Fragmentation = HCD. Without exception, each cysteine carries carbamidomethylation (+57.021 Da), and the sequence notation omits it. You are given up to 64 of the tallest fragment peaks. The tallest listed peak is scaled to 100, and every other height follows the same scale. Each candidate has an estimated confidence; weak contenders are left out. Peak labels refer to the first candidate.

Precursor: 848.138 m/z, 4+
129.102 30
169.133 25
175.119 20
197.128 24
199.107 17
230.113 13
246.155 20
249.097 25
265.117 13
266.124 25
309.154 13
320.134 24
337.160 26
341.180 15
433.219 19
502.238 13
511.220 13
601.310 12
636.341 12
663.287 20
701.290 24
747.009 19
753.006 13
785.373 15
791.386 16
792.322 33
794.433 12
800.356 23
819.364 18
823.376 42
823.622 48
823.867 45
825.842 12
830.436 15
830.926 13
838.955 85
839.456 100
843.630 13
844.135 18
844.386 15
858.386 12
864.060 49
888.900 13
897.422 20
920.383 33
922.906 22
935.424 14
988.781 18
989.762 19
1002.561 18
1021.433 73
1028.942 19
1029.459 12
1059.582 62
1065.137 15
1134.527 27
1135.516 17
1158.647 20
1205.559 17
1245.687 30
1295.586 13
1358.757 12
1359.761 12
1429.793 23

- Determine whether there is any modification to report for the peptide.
  No modification to report.

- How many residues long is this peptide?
  Length: 29 residues.

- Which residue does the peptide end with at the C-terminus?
  The residue is arginine (R).

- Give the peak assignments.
  - y1 +R, 175.119
- y2 +A, 246.155
- y5 +QCE, 663.287
- y6 +E, 792.322
- y7 +Q, 920.383
- y8 +T, 1021.433
- y8^2+, 511.220
- y9 +I, 1134.527
- y10 +A, 1205.559
- y15^2+, 888.900
- y22^2+, 1295.586
- y22^3+, 864.060
- y24^3+ +DV, 935.424
- y25^3+ +C, 988.781
- y27^3+ +TQ, 1065.137
- b2 +VP, 197.128
- b6, 701.290
- b7 +V, 800.356
- b8 +P, 897.422
- b16^2+, 922.906
- b18^2+ +PD, 1028.942
- a2, 169.133
- p-18^4+, 843.630
- PPN internal, 309.154
- PDK internal, 341.180

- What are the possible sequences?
  VPTQCDVPPNSRFDCAPDKAITQEQCEAR
Confidence in the match: 0.99

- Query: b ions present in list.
  b2, b6, b7, b8, b16 and b18.

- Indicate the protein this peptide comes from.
  Lysosomal alpha-glucosidase (GAA, P10253), residues 78 to 106.

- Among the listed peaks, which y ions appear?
  y1, y2, y5, y6, y7, y8, y9, y10, y15, y22, y24, y25 and y27.